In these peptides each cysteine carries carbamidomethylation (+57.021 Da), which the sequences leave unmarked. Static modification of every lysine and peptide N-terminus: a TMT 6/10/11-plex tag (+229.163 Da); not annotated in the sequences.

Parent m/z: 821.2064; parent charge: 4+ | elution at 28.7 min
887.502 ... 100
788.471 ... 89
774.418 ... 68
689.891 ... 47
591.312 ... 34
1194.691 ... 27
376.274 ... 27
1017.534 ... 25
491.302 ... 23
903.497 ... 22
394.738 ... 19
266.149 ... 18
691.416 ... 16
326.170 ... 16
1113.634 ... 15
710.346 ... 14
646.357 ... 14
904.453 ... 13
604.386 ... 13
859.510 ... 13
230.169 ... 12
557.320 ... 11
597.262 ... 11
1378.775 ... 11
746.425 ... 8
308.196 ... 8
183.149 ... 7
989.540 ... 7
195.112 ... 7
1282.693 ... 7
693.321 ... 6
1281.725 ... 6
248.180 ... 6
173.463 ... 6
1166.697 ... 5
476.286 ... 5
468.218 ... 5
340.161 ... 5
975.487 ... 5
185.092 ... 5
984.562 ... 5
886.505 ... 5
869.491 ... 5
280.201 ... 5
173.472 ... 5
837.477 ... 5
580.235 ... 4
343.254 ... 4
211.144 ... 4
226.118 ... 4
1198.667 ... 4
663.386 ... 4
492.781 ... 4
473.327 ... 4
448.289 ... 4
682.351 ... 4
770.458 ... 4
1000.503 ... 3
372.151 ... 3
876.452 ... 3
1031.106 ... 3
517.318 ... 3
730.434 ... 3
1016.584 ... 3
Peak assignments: 376.274 -> y1; 491.302 -> y2; 604.386 -> y3; 691.416 -> y4; 788.471 -> y5; 394.738 -> y5(2+); 903.497 -> y6; 1016.584 -> y7; 1113.634 -> y8; 557.320 -> y8(2+); 1281.725 -> y10; 1378.775 -> y11; 689.891 -> y11(2+); 343.254 -> b1; 517.318 -> b3; 646.357 -> b4; 774.418 -> b5; 887.502 -> b6; 984.562 -> b7; 1194.691 -> b9; 770.458 -> y5-H2O; 869.491 -> b6-H2O; 746.425 -> a5; 859.510 -> a6; 1166.697 -> a9; 183.149 -> int(LP-CO); 185.092 -> int(PS); 195.112 -> int(PP); 211.144 -> int(LP); 226.118 -> int(PQ); 266.149 -> int(PPA); 308.196 -> int(LPP); 326.170 -> int(PID); 340.161 -> int(PQN); 372.151 -> int(NQE); 468.218 -> int(PQNQ); 476.286 -> int(PPAPI); 591.312 -> int(PPAPID); 597.262 -> int(PQNQE); 710.346 -> int(PQNQEL); 230.169 -> intact tag
What it could be:
1. ISSEQLPPLPQNQELPPAPIDPSIDK - 99%
Mods: only the fixed ones
Chemical formula: C142[13C]8H243N33[15N]2O46
Mass error: +0.1 ppm
Share of listed intensity explained: 84%
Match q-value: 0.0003
Protein: Inorganic pyrophosphatase (CTHT_0054290, G0SBP3)
Species: Chaetomium thermophilum
Order taken from the database: P8-L9, P10-L15, P17-A18

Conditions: In terms of species, the sample is from Thermochaetoides thermophila. Experimental condition: strain: CGMCC 3.17990; material: mycelium; medium: CCM medium; time: 3 days growth; temperature: 30, 50 and 55 °C mixed in one TMT set; fraction: 18. Digest: trypsin. The instrument was Q Exactive Plus, and the fragmentation method was HCD.